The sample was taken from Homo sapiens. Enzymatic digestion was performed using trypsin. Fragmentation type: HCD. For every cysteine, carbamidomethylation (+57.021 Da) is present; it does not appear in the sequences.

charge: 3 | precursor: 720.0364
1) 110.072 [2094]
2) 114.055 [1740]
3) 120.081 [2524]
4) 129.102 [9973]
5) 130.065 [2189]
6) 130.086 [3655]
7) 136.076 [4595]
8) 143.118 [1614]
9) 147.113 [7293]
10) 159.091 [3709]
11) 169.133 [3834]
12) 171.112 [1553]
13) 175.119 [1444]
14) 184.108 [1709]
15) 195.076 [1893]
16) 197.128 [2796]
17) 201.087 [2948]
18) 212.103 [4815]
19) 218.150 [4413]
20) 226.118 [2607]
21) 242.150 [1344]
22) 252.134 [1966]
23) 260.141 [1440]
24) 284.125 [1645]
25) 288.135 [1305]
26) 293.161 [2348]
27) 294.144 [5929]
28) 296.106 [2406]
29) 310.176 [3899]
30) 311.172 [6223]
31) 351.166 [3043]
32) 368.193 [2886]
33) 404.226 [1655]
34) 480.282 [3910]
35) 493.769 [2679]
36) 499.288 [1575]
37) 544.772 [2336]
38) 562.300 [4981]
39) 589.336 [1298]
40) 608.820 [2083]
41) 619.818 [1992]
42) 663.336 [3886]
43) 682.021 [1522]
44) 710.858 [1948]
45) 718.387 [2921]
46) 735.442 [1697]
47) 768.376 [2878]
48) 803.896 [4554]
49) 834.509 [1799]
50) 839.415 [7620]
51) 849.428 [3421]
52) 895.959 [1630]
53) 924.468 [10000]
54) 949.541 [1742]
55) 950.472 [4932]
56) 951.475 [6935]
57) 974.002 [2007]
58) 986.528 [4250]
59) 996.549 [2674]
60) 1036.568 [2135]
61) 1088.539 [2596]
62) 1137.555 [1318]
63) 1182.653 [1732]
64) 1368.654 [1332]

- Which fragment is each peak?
  147.11 = y1; 310.18 = y2; 480.28 = y4; 951.48 = y9; 1088.54 = y10; 544.77 = y10^2; 608.82 = y11^2; 768.38 = y14^2; 803.90 = y15^2; 839.42 = y16^2; 895.96 = y17^2; 924.47 = y18^2; 974.00 = y19^2; 682.02 = y20^3; 212.10 = b2; 311.17 = b3; 368.19 = b4; 129.10 = y1-18; 130.09 = y1-17; 195.08 = b2-17; 293.16 = b3-18; 294.14 = b3-17; 351.17 = b4-17; 184.11 = a2; 143.12 = internal GI-28; 169.13 = internal PV-28; 171.11 = internal GI; 197.13 = internal PV; 201.09 = internal EA; 242.15 = internal GIA; 110.07 = imm H; 120.08 = imm F; 136.08 = imm Y

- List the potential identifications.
  #1 NPVGIAAGFDKHGEAVDGLYK | confident